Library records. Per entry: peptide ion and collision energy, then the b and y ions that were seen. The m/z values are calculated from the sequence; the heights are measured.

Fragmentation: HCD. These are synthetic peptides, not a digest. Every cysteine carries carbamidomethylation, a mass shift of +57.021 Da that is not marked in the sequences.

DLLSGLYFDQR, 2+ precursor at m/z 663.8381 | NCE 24
<pre>
MZ 175.119 INT 3 (y1)
MZ 229.118 INT 65 (b2)
MZ 303.178 INT 13 (y2)
MZ 342.202 INT 28 (b3)
MZ 418.204 INT 9 (y3)
MZ 421.214 INT 1 (y6(2+))
MZ 429.234 INT 12 (b4)
MZ 449.725 INT 1 (y7(2+))
MZ 486.256 INT 9 (b5)
MZ 493.241 INT 4 (y8(2+))
MZ 549.783 INT 22 (y9(2+))
MZ 565.273 INT 26 (y4)
MZ 599.340 INT 9 (b6)
MZ 728.336 INT 51 (y5)
MZ 762.403 INT 3 (b7)
MZ 841.420 INT 16 (y6)
MZ 898.442 INT 48 (y7)
MZ 909.472 INT 2 (b8)
MZ 985.474 INT 100 (y8)
MZ 1098.558 INT 22 (y9)
</pre>

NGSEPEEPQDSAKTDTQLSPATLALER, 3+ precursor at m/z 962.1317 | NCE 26
<pre>
MZ 172.072 INT 16 (b2)
MZ 175.119 INT 6 (y1)
MZ 259.104 INT 13 (b3)
MZ 304.162 INT 2 (y2)
MZ 388.146 INT 22 (b4)
MZ 417.246 INT 2 (y3)
MZ 435.756 INT 13 (y8(2+))
MZ 479.272 INT 4 (y9(2+))
MZ 488.283 INT 6 (y4)
MZ 601.367 INT 4 (y5)
MZ 614.242 INT 4 (b6)
MZ 702.414 INT 5 (y6)
MZ 743.284 INT 14 (b7)
MZ 773.452 INT 4 (y7)
MZ 793.334 INT 1 (b15(2+))
MZ 822.452 INT 5 (y15(2+))
MZ 843.858 INT 1 (b16(2+))
MZ 857.970 INT 3 (y16(2+))
MZ 870.504 INT 63 (y8)
MZ 901.486 INT 6 (y17(2+))
MZ 907.887 INT 3 (b17(2+))
MZ 957.536 INT 43 (y9)
MZ 959.000 INT 5 (y18(2+))
MZ 964.429 INT 3 (b18(2+))
MZ 1007.945 INT 2 (b19(2+))
MZ 1023.029 INT 1 (y19(2+))
MZ 1070.620 INT 17 (y10)
MZ 1071.556 INT 84 (y20(2+))
MZ 1136.077 INT 11 (y21(2+))
MZ 1198.679 INT 2 (y11)
MZ 1200.598 INT 5 (y22(2+))
MZ 1241.492 INT 1 (b12)
MZ 1249.125 INT 100 (y23(2+))
MZ 1299.727 INT 7 (y12)
MZ 1313.646 INT 7 (y24(2+))
MZ 1357.162 INT 3 (y25(2+))
MZ 1414.754 INT 3 (y13)
MZ 1515.801 INT 4 (y14)
MZ 1585.661 INT 1 (b15)
MZ 1643.896 INT 1 (y15)
MZ 1801.965 INT 1 (y17)
</pre>

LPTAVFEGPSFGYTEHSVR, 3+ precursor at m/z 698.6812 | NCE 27
<pre>
MZ 175.119 INT 10 (y1)
MZ 211.144 INT 21 (b2)
MZ 249.643 INT 5 (y4(2+))
MZ 312.192 INT 12 (b3)
MZ 314.164 INT 3 (y5(2+))
MZ 361.219 INT 12 (y3)
MZ 364.688 INT 6 (y6(2+))
MZ 383.229 INT 16 (b4)
MZ 446.220 INT 8 (y7(2+))
MZ 474.730 INT 11 (y8(2+))
MZ 482.297 INT 23 (b5)
MZ 498.278 INT 16 (y4)
MZ 548.265 INT 14 (y9(2+))
MZ 627.321 INT 15 (y5)
MZ 629.366 INT 5 (b6)
MZ 640.307 INT 29 (y11(2+))
MZ 668.818 INT 79 (y12(2+))
MZ 728.369 INT 29 (y6)
MZ 733.339 INT 32 (y13(2+))
MZ 758.408 INT 9 (b7)
MZ 806.873 INT 100 (y14(2+))
MZ 815.430 INT 9 (b8)
MZ 856.407 INT 43 (y15(2+))
MZ 891.432 INT 8 (y7)
MZ 891.926 INT 39 (y16(2+))
MZ 942.450 INT 44 (y17(2+))
MZ 948.453 INT 42 (y8)
MZ 960.462 INT 2 (b18(2+))
MZ 990.976 INT 9 (y18(2+))
MZ 999.515 INT 9 (b10)
MZ 1095.522 INT 9 (y9)
MZ 1182.554 INT 6 (y10)
MZ 1203.604 INT 5 (b12)
MZ 1279.607 INT 6 (y11)
MZ 1336.628 INT 11 (y12)
MZ 1465.671 INT 3 (y13)
</pre>